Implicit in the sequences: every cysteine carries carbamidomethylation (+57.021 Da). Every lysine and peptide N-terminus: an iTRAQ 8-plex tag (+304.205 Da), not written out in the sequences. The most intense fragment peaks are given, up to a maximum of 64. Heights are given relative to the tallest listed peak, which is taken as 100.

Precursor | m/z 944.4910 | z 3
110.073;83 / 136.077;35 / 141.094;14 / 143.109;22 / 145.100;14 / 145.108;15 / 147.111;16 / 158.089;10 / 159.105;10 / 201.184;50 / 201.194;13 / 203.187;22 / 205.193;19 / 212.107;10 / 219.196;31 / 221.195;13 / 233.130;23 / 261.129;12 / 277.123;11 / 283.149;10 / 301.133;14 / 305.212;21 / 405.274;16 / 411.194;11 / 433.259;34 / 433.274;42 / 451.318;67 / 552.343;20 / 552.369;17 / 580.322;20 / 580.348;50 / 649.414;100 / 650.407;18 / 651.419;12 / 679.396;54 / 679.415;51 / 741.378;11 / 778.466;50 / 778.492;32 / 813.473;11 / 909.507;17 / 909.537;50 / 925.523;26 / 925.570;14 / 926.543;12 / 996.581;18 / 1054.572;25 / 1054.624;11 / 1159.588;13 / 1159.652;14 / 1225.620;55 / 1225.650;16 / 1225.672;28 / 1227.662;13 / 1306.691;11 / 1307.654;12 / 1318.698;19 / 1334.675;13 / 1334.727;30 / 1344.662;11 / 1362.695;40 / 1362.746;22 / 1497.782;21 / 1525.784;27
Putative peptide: QFVVFEGNHYFYSPYPTK, probability 99%
PTMs: only the fixed ones
Mass error: -2.4 ppm
Cleavages seen: 14 of 17
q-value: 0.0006
From protein: Dolichyl-diphosphooligosaccharide--protein glycosyltransferase subunit 1 (RPN1, A0ABI7X044)
Taxon: Felis catus
Peak annotations:
110.07	Imm-H
136.08	Imm-Y
301.13	HY internal
305.21	whole tag
405.27	a1
433.27	b1
451.32	y1
552.34	a2
552.37	y2
580.32	y7++
580.35	b2
649.41	y3
651.42	a3
679.42	b3
778.47	b4
909.54	y5
996.58	y6
1054.57	b6
1159.65	y7
1225.65	b8
1306.69	y8
1334.73	a9
1362.70	b9
1497.78	a10
1525.78	b10

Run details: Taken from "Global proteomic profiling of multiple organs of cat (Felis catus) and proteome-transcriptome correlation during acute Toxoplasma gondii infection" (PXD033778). In terms of species, the sample is from Felis catus. Sample conditions: time: 7 days post-infection. Enzyme: trypsin. The mass spectrometer was TripleTOF 5600.